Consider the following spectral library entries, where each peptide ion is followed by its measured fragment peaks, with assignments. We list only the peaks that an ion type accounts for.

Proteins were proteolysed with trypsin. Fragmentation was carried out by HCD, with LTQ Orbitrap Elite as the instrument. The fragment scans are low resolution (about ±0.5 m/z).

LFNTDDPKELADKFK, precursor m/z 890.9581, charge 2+
233.1 28 a2
261.2 30 b2
294.2 29 y2
422.2 30 y3
537.3 27 y4
706.3 23 b6
761.0 26 y13^2
882.3 45 prec-H2O^2
1075.7 100 y9
1076.6 26 y9 M+1
Confidence: 99%